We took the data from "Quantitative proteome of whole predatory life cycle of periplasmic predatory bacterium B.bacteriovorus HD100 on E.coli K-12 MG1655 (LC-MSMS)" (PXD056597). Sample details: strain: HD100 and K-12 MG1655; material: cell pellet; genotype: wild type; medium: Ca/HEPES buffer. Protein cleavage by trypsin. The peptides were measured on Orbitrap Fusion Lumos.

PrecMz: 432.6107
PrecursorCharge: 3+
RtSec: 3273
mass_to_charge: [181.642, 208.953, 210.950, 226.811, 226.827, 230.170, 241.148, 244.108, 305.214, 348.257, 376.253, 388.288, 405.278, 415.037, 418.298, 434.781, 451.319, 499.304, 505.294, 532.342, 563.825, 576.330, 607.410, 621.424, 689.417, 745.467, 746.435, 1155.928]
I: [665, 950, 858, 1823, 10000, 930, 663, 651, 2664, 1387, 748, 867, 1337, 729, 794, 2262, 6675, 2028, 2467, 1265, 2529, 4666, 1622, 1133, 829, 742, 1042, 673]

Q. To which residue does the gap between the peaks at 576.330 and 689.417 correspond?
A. Gap: 113.087 | Match: leucine or isoleucine (L/I) | Residue mass: 113.084

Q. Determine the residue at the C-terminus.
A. Lysine (K)

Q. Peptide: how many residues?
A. Its length is 7 residues.

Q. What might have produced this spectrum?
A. {"(tmtpro)-AEALGVK(tmtpro)": "98%"}

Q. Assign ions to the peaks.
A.
- cleaved tag, 305.214
- a(1), 348.257
- b(1), 376.253
- y(1), 451.319
- b(2), 505.294
- b(3), 576.330
- y(3), 607.410
- b(4), 689.417
- b(5), 746.435

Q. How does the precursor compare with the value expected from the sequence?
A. From the calculated m/z, 432.6108, an error of -0.2 ppm follows.

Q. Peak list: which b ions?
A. b1, b2, b3, b4 and b5.

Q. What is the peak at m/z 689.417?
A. The signal at m/z 689.417 corresponds to b(4), namely the first 4 residues (AEAL), charge 1+.